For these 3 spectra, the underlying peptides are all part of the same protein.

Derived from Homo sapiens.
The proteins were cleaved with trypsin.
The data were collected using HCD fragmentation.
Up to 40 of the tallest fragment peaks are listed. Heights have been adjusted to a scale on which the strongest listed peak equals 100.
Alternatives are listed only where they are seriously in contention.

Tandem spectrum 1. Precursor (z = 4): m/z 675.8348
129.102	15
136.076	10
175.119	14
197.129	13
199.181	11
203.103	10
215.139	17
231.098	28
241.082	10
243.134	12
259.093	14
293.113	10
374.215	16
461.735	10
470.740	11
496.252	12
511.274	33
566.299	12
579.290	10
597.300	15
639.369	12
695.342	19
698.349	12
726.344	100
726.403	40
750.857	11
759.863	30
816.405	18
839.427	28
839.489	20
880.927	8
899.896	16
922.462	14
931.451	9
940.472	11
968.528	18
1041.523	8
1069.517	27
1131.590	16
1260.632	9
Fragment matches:
175.12  y1
374.22  y3
511.27  y4
639.37  y5
726.40  y6
839.49  y7
968.53  y8
1131.59  y9
566.30  y9^2+
1260.63  y10
695.34  y11^2+
759.86  y12^2+
816.41  y13^2+
880.93  y14^2+
931.45  y15^2+
496.25  b4
597.30  b5
726.34  b6
839.43  b7
940.47  b8
470.74  b8^2+
1069.52  b9
750.86  y12-18^2+
579.29  b5-18
922.46  b8-18
461.74  b8-18^2+
698.35  a6
1041.52  a9
197.13  int(IT-18)
203.10  int(TE-28)
215.14  int(IT)
231.10  int(TE)
241.08  int(EE-18)
243.13  int(EI)
259.09  int(EE)
293.11  int(EY)
136.08  imm. Y
Peptide call: (pyro)-QREVTEITEIEEEYEISKHAQR (0.99)

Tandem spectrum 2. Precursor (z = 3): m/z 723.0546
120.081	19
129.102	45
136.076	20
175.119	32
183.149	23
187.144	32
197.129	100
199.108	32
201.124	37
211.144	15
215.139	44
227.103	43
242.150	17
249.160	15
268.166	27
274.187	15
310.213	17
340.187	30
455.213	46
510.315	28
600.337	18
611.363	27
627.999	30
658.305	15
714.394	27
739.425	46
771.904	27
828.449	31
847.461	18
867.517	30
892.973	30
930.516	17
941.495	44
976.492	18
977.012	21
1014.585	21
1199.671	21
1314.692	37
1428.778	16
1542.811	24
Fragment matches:
175.12  y1
274.19  y2
510.32  y4
611.36  y5
739.43  y6
867.52  y7
1014.59  y8
1199.67  y10
600.34  y10^2+
1314.69  y11
714.39  y12^2+
1542.81  y13
771.90  y13^2+
828.45  y14^2+
892.97  y15^2+
941.50  y16^2+
628.00  y16^3+
977.01  y17^2+
215.14  b2
197.13  b2-18
268.17  b3-18
187.14  a2
199.11  int(PE-28)
227.10  int(PE)
340.19  int(PEL)
455.21  int(PELD)
120.08  imm. F
Peptide call: LTAPELDIDANFKQTHVVR (0.99)

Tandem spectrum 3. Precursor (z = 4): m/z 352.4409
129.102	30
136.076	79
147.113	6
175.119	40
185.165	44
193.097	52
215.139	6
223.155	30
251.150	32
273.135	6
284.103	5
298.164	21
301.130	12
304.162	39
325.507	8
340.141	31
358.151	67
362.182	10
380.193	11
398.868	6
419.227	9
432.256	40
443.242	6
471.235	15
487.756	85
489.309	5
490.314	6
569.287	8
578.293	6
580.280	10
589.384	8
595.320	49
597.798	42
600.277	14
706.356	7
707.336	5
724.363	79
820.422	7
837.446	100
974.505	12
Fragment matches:
175.12  y1
304.16  y2
432.26  y3
595.32  y4
298.16  y4^2+
724.36  y5
837.45  y6
419.23  y6^2+
974.51  y7
487.76  y7^2+
325.51  y7^3+
569.29  y8^2+
597.80  y9^2+
398.87  y9^3+
578.29  y4-17
706.36  y5-18
707.34  y5-17
820.42  y6-17
185.17  a2
223.16  int(HL-28)
251.15  int(HL)
273.14  int(YH-28)
301.13  int(YH)
358.15  int(GYH)
362.18  int(HLE-18)
380.19  int(HLE)
471.24  int(IGYH)
136.08  imm. Y
Peptide call: VIGYHLEYKER (0.99)

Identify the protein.
Titin (TTN, Q8WZ42).